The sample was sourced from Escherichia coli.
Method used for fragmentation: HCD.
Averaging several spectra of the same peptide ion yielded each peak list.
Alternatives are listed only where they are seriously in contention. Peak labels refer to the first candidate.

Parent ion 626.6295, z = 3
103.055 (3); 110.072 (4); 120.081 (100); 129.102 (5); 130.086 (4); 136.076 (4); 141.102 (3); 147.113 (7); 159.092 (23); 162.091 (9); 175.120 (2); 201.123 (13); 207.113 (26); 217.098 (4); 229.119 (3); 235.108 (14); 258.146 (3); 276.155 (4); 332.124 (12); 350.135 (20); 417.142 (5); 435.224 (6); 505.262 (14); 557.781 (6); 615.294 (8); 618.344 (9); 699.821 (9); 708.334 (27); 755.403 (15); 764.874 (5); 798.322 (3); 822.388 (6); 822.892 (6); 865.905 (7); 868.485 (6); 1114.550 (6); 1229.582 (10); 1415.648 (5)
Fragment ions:
147.113  y1
276.155  y2
505.262  y4
618.344  y5
755.403  y6
868.485  y7
1114.550  y9
557.781  y9^2+
1229.582  y10
615.294  y10^2+
1415.648  y11
708.334  y11^2+
764.874  y12^2+
822.388  y13^2+
865.905  y14^2+
235.108  b2
350.135  b3
129.102  y1-18
130.086  y1-17
258.146  y2-18
699.821  y11-17^2+
217.098  b2-18
332.124  b3-18
207.113  a2
201.123  internal-DI-28
229.119  internal-DI
417.142  internal-WDD
110.072  imm. H
120.081  imm. F
159.092  imm. W
822.892  y13^2+ isotope
What it could be:
* FSDIWDDMLHITQEK: 99%
Elemental formula: C84H124N20O27S
Calculated mass: 1876.8665 Da
Bonds covered: 12 of 14